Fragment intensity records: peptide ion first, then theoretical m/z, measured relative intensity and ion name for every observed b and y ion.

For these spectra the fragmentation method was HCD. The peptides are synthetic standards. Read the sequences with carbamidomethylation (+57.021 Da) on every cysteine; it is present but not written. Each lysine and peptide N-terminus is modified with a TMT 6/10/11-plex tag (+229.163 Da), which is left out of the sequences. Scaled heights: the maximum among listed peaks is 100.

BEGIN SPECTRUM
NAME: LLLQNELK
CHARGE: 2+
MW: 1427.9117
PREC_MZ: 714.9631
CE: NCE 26
| m/z | abundance | assignment |
| :--- | :--- | :--- |
| 343.254 | 100 | b1 |
| 376.276 | 61 | y1 |
| 430.756 | 3 | y5^2+ |
| 456.338 | 95 | b2 |
| 489.360 | 51 | y2 |
| 569.422 | 72 | b3 |
| 618.402 | 20 | y3 |
| 697.481 | 44 | b4 |
| 732.445 | 57 | y4 |
| 811.524 | 17 | b5 |
| 860.504 | 69 | y5 |
| 940.567 | 43 | b6 |
| 973.588 | 67 | y6 |
| 1053.651 | 31 | b7 |
| 1086.672 | 78 | y7 |
END SPECTRUM

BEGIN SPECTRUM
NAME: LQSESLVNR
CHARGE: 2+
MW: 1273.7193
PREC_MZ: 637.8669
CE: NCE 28
| m/z | abundance | assignment |
| :--- | :--- | :--- |
| 175.119 | 93 | y1 |
| 289.162 | 14 | y2 |
| 343.254 | 100 | b1 |
| 388.230 | 10 | y3 |
| 471.313 | 48 | b2 |
| 501.314 | 6 | y4 |
| 558.345 | 13 | b3 |
| 588.346 | 65 | y5 |
| 687.387 | 68 | b4 |
| 717.389 | 8 | y6 |
| 774.419 | 41 | b5 |
| 804.421 | 28 | y7 |
| 887.504 | 57 | b6 |
| 932.480 | 64 | y8 |
| 986.572 | 46 | b7 |
| 1100.615 | 37 | b8 |
END SPECTRUM

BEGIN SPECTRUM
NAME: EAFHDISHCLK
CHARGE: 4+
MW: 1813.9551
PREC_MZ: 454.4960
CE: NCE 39
| m/z | abundance | assignment |
| :--- | :--- | :--- |
| 325.199 | 2 | y3^2+ |
| 357.692 | 20 | b4^2+ |
| 359.213 | 26 | b1 |
| 376.276 | 97 | y1 |
| 389.531 | 2 | b8^3+ |
| 393.728 | 8 | y4^2+ |
| 413.555 | 3 | y8^3+ |
| 415.206 | 100 | b5^2+ |
| 430.250 | 61 | b2 |
| 437.244 | 4 | y5^2+ |
| 471.748 | 11 | b6^2+ |
| 489.360 | 58 | y2 |
| 493.786 | 1 | y6^2+ |
| 515.264 | 18 | b7^2+ |
| 551.300 | 6 | y7^2+ |
| 577.318 | 63 | b3 |
| 583.793 | 3 | b8^2+ |
| 619.829 | 2 | y8^2+ |
| 649.390 | 32 | y3 |
| 714.377 | 5 | b4 |
| 786.449 | 3 | y4 |
| 829.404 | 16 | b5 |
| 873.481 | 2 | y5 |
| 942.488 | 5 | b6 |
| 1029.520 | 5 | b7 |
END SPECTRUM

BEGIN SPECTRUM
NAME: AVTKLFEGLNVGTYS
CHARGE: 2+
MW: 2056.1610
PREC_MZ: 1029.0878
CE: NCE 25
| m/z | abundance | assignment |
| :--- | :--- | :--- |
| 269.113 | 3 | y2 |
| 301.207 | 3 | b1 |
| 370.161 | 1 | y3 |
| 400.276 | 5 | b2 |
| 427.182 | 2 | y4 |
| 501.323 | 2 | b3 |
| 526.251 | 6 | y5 |
| 624.392 | 12 | b7^2+ |
| 640.294 | 7 | y6 |
| 652.903 | 2 | b8^2+ |
| 709.445 | 12 | b9^2+ |
| 766.466 | 38 | b10^2+ |
| 810.399 | 3 | y8 |
| 816.000 | 100 | b11^2+ |
| 844.511 | 27 | b12^2+ |
| 858.581 | 4 | b4 |
| 895.035 | 66 | b13^2+ |
| 939.442 | 3 | y9 |
| 971.665 | 5 | b5 |
| 976.567 | 48 | b14^2+ |
| 1086.510 | 2 | y10 |
| 1118.734 | 5 | b6 |
| 1247.776 | 6 | b7 |
| 1417.882 | 4 | b9 |
| 1531.925 | 2 | b10 |
END SPECTRUM

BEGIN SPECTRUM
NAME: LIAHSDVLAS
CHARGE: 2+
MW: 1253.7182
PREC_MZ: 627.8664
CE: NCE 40
| m/z | abundance | assignment |
| :--- | :--- | :--- |
| 343.254 | 4 | b1 |
| 376.237 | 12 | b5^2+ |
| 433.750 | 100 | b6^2+ |
| 456.338 | 7 | b2 |
| 483.285 | 6 | b7^2+ |
| 527.375 | 19 | b3 |
| 664.434 | 2 | b4 |
| 866.493 | 2 | b6 |
END SPECTRUM

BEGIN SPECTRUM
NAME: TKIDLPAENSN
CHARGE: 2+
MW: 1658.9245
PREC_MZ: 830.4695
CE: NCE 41
| m/z | abundance | assignment |
| :--- | :--- | :--- |
| 133.061 | 7 | y1 |
| 220.093 | 7 | y2 |
| 331.218 | 6 | b1 |
| 334.136 | 2 | y3 |
| 515.339 | 35 | b5^2+ |
| 563.865 | 28 | b6^2+ |
| 599.384 | 20 | b7^2+ |
| 631.268 | 4 | y6 |
| 663.905 | 15 | b8^2+ |
| 688.476 | 17 | b2 |
| 720.927 | 7 | b9^2+ |
| 801.560 | 7 | b3 |
| 916.587 | 100 | b4 |
| 1029.671 | 19 | b5 |
| 1126.724 | 4 | b6 |
| 1197.761 | 4 | b7 |
| 1326.803 | 4 | b8 |
END SPECTRUM

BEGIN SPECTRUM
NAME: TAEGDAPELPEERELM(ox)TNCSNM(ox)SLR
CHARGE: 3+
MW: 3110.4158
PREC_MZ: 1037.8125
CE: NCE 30
| m/z | abundance | assignment |
| :--- | :--- | :--- |
| 175.119 | 10 | y1 |
| 331.218 | 10 | b1 |
| 531.298 | 20 | b3 |
| 703.346 | 100 | b5 |
| 774.383 | 30 | b6 |
| 886.890 | 20 | y14^2+ |
| 1000.478 | 40 | b8 |
| 1007.485 | 10 | b16^2+ |
| 1056.480 | 20 | y17^2+ |
| 1113.562 | 20 | b9 |
| 1205.046 | 50 | y20^2+ |
| 1339.658 | 20 | b11 |
END SPECTRUM

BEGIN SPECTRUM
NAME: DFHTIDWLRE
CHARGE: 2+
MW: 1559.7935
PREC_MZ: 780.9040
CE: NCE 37
| m/z | abundance | assignment |
| :--- | :--- | :--- |
| 148.060 | 4 | y1 |
| 304.162 | 8 | y2 |
| 345.197 | 61 | b1 |
| 417.246 | 3 | y3 |
| 422.232 | 4 | b5^2+ |
| 479.745 | 56 | b6^2+ |
| 492.266 | 27 | b2 |
| 535.275 | 2 | y8^2+ |
| 572.785 | 6 | b7^2+ |
| 603.325 | 100 | y4 |
| 629.324 | 27 | b3 |
| 707.377 | 9 | b9^2+ |
| 718.352 | 8 | y5 |
| 730.372 | 14 | b4 |
| 843.456 | 6 | b5 |
| 932.484 | 17 | y7 |
| 958.483 | 45 | b6 |
| 1069.542 | 14 | y8 |
| 1144.562 | 4 | b7 |
| 1216.611 | 26 | y9 |
| 1257.646 | 3 | b8 |
END SPECTRUM